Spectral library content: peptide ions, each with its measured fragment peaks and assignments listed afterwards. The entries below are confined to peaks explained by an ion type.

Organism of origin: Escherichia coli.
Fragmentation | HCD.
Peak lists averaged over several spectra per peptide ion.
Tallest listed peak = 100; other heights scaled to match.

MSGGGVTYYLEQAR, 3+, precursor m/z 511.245
136.076 100 imm(Y)
173.128 2 internal VT-CO
175.119 14 y1
191.085 3 a2
201.124 2 internal VT
237.124 4 internal TY-CO
246.156 4 y2
249.160 5 internal YL-CO
259.104 3 internal SGGG
265.119 3 internal TY
277.154 2 internal YL
357.189 3 y3-NH3
374.214 12 y3
485.247 3 y4-H2O
503.257 30 y4
572.249 6 b7-H2O
590.262 2 b7
616.341 33 y5
735.313 3 b8-H2O
779.405 21 y6
942.468 6 y7
1043.513 3 y8
How sure: 0.99

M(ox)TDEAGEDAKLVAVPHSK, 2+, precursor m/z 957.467
207.124 5 internal PH-CO
234.145 10 y2
235.119 28 internal PH
249.090 12 b2
322.151 6 internal PHS
364.117 7 b3
371.203 10 y3
450.246 16 y4-H2O
468.257 100 y4
493.159 9 b4
564.197 6 b5
567.326 10 y5
638.362 16 y6
711.387 5 y14++
737.432 10 y7
775.910 6 y15++
833.423 5 y16++
850.515 9 y8
865.285 4 b8
925.470 36 parent-CH4SO++
948.461 8 parent-H2O++
978.603 5 y9
1049.645 9 y10
1164.673 7 y11
1177.496 4 b11
1212.567 5 b12-CH4SO
1276.568 6 b12
1347.602 4 b13
1350.739 12 y13
1382.672 9 b14-CH4SO
1421.764 6 y14
1446.679 11 b14
How sure: 0.99